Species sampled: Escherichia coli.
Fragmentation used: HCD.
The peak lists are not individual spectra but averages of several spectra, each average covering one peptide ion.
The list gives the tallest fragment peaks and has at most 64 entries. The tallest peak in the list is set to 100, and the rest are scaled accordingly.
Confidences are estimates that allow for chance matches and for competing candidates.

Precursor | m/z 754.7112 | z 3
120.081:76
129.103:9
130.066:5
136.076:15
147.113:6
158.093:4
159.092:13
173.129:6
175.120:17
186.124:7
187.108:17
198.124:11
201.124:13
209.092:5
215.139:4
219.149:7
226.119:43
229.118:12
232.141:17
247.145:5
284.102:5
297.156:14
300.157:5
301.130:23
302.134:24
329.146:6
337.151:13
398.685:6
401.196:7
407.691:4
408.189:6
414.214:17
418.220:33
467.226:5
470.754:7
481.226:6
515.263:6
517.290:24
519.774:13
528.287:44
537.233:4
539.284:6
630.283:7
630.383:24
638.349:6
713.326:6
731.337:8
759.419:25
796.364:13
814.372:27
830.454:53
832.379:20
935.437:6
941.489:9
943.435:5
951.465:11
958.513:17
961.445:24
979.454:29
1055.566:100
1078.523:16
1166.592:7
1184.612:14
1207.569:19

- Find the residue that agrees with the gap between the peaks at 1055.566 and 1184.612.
  The separation is 129.046, consistent with glutamate (E) at residue mass 129.043.

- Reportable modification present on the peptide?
  No.

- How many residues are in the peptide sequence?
  It has 19 residues.

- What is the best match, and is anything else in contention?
  1) YHLTDTTFVEPQAELVWGR | 99%

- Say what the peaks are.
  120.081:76 Imm-F
129.103:9 n/a
130.066:5 n/a
136.076:15 Imm-Y
147.113:6 n/a
158.093:4 y(1)-NH3+
159.092:13 Imm-W
173.129:6 n/a
175.120:17 y(1)+
186.124:7 n/a
187.108:17 n/a
198.124:11 internal PQ-CO
201.124:13 internal VE-CO
209.092:5 n/a
215.139:4 internal LT
219.149:7 internal FV-CO
226.119:43 internal PQ
229.118:12 internal VE
232.141:17 y(2)+
247.145:5 internal FV
284.102:5 n/a
297.156:14 internal PQA
300.157:5 n/a
301.130:23 b(2)+
302.134:24 n/a
329.146:6 internal QAE
337.151:13 n/a
398.685:6 n/a
401.196:7 y(3)-NH3+
407.691:4 b(7)-H2O++
408.189:6 n/a
414.214:17 b(3)+
418.220:33 y(3)+
467.226:5 internal HLTD
470.754:7 y(8)-H2O++
481.226:6 b(8)-H2O++
515.263:6 b(4)+
517.290:24 y(4)+
519.774:13 y(9)-NH3++
528.287:44 y(9)++
537.233:4 n/a
539.284:6 internal PQAEL
630.283:7 n/a
630.383:24 n/a
638.349:6 internal PQAELV
713.326:6 b(6)-H2O+
731.337:8 b(6)+
759.419:25 y(6)+
796.364:13 n/a
814.372:27 b(7)-H2O+
830.454:53 y(7)+
832.379:20 b(7)+
935.437:6 n/a
941.489:9 y(8)-NH3+
943.435:5 n/a
951.465:11 a(8)+
958.513:17 y(8)+
961.445:24 b(8)-H2O+
979.454:29 b(8)+
1055.566:100 y(9)+
1078.523:16 b(9)+
1166.592:7 y(10)-H2O+
1184.612:14 y(10)+
1207.569:19 b(10)+

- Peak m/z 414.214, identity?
  The peak at m/z 414.214 comes from b(3)+, that is, the first 3 residues (YHL), charge 1+.

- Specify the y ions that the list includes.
  y1, y2, y3, y4, y6, y7, y8, y9 and y10.